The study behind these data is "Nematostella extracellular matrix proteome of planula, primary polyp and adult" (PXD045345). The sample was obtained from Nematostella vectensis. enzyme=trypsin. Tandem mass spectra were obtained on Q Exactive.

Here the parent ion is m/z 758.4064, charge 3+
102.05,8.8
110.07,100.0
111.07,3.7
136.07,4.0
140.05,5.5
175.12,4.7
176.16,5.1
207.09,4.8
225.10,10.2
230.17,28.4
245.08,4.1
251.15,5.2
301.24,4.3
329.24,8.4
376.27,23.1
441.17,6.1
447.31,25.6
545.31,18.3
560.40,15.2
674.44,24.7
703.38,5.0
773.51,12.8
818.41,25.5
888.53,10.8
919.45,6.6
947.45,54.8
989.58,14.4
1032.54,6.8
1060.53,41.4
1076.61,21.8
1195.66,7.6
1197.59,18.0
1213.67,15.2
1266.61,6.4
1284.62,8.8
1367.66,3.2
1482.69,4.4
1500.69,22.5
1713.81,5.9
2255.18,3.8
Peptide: [TMT6plex]-VTDGTDEIHSTDVNLAK[TMT6plex] (confidence 0.99)
Modified residues: a TMT 6/10/11-plex tag on the N-terminus and a TMT 6/10/11-plex tag on K17; Precursor error: +0.9 ppm; Intensity explained: 96%; Bonds covered: 14 of 16; Observed mass: 2272.197 Da
Peak annotations: {"y_1": 376.27, "y_2": 447.31, "y_3": 560.40, "y_4": 674.44, "y_5": 773.51, "y_6": 888.53, "y_7": 989.58, "y_8": 1076.61, "y_9": 1213.67, "b_1": 329.24, "b_3": 545.31, "b_5": 703.38, "b_6": 818.41, "b_7": 947.45, "b_8": 1060.53, "b_9": 1197.59, "b_10": 1284.62, "b_12": 1500.69, "b_14": 1713.81, "y_9-H2O": 1195.66, "b_10-H2O": 1266.61, "b_11-H2O": 1367.66, "b_12-H2O": 1482.69, "a_1": 301.24, "a_7": 919.45, "a_8": 1032.54, "int HS-H2O": 207.09, "int HS": 225.10, "int DE": 245.08, "int IH": 251.15, "int HSTD": 441.17, "imm. E": 102.05, "imm. H": 110.07, "whole tag": 230.17, "imm. H iso1": 111.07}